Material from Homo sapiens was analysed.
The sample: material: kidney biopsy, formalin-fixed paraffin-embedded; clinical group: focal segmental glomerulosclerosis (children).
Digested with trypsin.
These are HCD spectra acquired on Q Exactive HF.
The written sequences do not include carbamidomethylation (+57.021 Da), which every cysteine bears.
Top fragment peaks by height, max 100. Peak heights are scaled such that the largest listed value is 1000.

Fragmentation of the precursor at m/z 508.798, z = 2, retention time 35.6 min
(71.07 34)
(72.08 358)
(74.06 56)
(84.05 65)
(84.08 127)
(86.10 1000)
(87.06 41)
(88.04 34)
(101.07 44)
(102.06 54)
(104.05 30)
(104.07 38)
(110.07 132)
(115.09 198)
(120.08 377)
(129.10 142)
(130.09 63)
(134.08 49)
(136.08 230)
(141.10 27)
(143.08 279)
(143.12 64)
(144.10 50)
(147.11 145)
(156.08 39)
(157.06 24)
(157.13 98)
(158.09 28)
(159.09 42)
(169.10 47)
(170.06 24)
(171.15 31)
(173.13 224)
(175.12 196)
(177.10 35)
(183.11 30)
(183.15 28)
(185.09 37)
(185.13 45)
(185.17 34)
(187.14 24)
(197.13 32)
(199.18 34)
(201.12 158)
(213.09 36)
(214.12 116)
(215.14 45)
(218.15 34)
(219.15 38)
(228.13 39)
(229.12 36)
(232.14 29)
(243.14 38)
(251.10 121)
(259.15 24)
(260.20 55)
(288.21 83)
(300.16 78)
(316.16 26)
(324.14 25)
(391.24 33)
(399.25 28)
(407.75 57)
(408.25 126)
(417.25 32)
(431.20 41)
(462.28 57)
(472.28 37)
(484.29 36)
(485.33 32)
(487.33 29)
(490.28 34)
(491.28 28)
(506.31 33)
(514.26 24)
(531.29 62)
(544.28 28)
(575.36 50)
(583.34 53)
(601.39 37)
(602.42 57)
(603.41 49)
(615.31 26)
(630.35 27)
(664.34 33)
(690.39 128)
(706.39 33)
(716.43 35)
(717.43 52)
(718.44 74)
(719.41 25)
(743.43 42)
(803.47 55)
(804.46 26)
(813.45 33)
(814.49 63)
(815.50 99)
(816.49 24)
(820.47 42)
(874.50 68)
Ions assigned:
imm K-NH3	84.08
imm L/I	86.10
imm D	88.04
imm M	104.05
a2	115.09
y1-H2O	129.10
y1-NH3	130.09
b2	143.08
y1	147.11
b3	214.12
y2	260.20
internal ALD	300.16
y3	391.24
y4	462.28
y5	575.36
y6	690.39
y7	803.47
y8	874.50
Likeliest peptide: AAALDIAMIK
Posterior probability: 0.99
Modifications: none
Monoisotopic mass: 1015.5736 Da
Organism: Homo sapiens
Neutral mass: 1015.581 Da
Residues whose order the peaks leave open: none